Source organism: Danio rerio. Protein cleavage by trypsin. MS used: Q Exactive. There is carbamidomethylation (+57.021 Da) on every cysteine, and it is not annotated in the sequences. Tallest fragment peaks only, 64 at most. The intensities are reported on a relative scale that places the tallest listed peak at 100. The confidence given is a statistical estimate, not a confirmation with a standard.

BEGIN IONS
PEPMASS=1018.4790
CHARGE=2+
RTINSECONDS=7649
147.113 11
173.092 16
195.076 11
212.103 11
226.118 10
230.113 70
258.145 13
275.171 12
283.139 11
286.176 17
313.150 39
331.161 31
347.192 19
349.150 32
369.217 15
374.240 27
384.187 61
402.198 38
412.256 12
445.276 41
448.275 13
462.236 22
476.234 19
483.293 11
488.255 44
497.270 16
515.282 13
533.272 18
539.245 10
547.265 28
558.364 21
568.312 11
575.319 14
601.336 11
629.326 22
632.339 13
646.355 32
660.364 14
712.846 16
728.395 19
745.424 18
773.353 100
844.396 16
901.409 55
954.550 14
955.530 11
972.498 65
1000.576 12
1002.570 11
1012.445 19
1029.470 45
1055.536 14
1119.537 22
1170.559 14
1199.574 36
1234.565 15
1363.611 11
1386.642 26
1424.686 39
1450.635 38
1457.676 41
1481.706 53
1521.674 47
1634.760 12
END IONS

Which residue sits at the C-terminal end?
Lysine (K)

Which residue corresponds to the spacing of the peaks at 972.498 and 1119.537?
A residue mass of 147.035, that of methionine (M) with oxidation, matches the observed gap of 147.039.

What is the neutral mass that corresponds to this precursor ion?
The expression (m/z − 1.00728) × 2 evaluates to 2034.943 Da.

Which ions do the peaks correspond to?
ion	m/z
y1	147.113
y3	347.192
y4	476.234
y9	972.498
y10	1119.537
y11	1234.565
y12	1363.611
y13	1450.635
y14	1521.674
y15	1634.760
b2	230.113
b3	331.161
b4	402.198
b5	515.282
y2-H2O	258.145
y10-CH4SO	1055.536
y11-CH4SO	1170.559
y13-CH4SO	1386.642
y14-CH4SO	1457.676
y16-H2O++	844.396
b2-H2O	212.103
b3-H2O	313.150
b4-H2O	384.187
b5-H2O	497.270
b6-H2O	568.312
int. TAI	286.176

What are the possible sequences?
TQTAIASEDM[Oxidation]PNTLAEAEK (near certain, 99%)

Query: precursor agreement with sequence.
The calculated m/z comes out at 1018.4781, for an error of +0.9 ppm.

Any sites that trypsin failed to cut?
The peptide contains none.